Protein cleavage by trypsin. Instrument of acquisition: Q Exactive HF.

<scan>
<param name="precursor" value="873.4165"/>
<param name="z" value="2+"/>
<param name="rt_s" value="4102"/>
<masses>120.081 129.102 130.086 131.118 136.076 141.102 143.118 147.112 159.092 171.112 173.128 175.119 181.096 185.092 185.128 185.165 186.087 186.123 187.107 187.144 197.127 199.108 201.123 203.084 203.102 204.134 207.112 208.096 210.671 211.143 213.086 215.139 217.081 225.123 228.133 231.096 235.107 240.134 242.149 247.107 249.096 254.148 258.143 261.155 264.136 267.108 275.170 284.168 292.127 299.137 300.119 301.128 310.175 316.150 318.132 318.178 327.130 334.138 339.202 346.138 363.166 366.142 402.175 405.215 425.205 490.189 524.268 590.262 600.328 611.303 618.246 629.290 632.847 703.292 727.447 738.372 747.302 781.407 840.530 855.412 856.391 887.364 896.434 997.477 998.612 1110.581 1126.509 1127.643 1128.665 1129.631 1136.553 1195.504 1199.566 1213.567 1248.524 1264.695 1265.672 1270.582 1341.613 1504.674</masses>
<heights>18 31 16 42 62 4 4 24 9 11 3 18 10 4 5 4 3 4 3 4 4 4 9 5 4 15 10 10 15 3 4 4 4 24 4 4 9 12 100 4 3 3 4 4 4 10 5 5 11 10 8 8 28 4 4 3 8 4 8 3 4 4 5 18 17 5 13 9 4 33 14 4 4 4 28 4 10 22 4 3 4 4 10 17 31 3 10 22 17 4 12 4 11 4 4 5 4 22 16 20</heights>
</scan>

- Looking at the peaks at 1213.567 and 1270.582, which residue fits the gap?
  Gap 57.015: glycine (G), residue mass 57.021.

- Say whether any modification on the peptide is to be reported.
  Negative.

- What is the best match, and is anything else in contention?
  IQYAGSETDGLSVDYK - confident

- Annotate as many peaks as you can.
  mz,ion
129.102,y1-H2O
130.086,y1-NH3
136.076,imm Y
143.118,int. GL-CO
147.112,y1
171.112,int. GL
173.128,int. LS-CO
187.107,int. SV
201.123,int. LS
203.102,int. ET-CO
207.112,int. YA-CO
213.086,int. ET-H2O
217.081,int. SE
225.123,b2-NH3
231.096,int. ET
235.107,int. YA
240.134,int. GLS-H2O
242.149,b2
258.143,int. GLS
264.136,int. QY-CO
292.127,int. QY
300.119,int. SET-H2O
310.175,y2
318.132,int. SET
363.166,int. QYA
405.215,b3
425.205,y3
524.268,y4
611.303,y5
781.407,y7
896.434,y8
997.477,y9
1213.567,y11
1270.582,y12
1341.613,y13
1504.674,y14